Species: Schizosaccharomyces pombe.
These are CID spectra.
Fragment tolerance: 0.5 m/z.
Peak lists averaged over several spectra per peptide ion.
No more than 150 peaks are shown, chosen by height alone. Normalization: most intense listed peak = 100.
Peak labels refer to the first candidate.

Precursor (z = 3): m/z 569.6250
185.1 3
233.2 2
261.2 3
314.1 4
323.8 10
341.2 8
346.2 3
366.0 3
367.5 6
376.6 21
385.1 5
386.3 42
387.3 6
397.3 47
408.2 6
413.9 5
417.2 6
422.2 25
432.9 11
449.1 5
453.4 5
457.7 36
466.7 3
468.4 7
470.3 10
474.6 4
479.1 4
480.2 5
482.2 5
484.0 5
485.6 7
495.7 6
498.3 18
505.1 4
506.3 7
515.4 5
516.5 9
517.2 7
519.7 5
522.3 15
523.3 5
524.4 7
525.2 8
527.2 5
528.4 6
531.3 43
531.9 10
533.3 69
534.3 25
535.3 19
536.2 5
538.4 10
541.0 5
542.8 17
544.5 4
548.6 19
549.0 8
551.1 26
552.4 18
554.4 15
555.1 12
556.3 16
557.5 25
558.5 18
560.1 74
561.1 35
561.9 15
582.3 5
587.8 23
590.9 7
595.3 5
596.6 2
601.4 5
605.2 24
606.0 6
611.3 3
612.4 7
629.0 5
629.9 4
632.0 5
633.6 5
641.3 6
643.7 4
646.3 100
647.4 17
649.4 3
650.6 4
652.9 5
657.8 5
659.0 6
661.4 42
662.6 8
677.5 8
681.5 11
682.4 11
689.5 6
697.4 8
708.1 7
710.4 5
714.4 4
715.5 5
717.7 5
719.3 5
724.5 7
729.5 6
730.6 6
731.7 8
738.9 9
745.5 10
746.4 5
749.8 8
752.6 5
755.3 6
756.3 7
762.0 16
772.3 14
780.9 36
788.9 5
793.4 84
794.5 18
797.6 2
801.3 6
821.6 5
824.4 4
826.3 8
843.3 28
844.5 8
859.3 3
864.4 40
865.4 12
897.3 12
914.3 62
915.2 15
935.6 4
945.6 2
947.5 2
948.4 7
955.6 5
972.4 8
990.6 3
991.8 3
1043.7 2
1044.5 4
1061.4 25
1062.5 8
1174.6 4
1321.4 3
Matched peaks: 185.1 (b2), 314.1 (b3), 323.8 (y6++), 385.1 (b4), 386.3 (y4), 387.3 (y4 13C), 397.3 (y7++), 422.2 (b8++), 432.9 (y8++), 457.7 (b9++), 470.3 (a5), 498.3 (b5), 522.3 (b10-H2O++), 531.3 (b10++), 533.3 (y5), 534.3 (y5 13C), 548.6 (y10++), 587.8 (b11++), 605.2 (y11++), 612.4 (b6), 646.3 (y6), 647.4 (y6 13C), 661.4 (b12++), 745.5 (b14++), 762.0 (y14++), 772.3 (b7), 780.9 (b15++), 793.4 (y7), 794.5 (y7 13C), 843.3 (b8), 864.4 (y8), 865.4 (y8 13C), 914.3 (b9), 915.2 (b9 13C), 1061.4 (b10), 1062.5 (b10 13C), 1174.6 (b11)
Possible identities:
  LAEALNC(+57.02)AAFIM(+15.99)PAAK, probability 0.99
Modified residues: carbamidomethylation on C7 and oxidation on M12
Explained intensity: 53%
Cleavages seen: 13 of 15
Protein: Probable pyruvate decarboxylase Pdc101 (pdc101, Q92345)
Protein's organism: Schizosaccharomyces pombe
Stretches of unproven order: L1-A2, P13-A14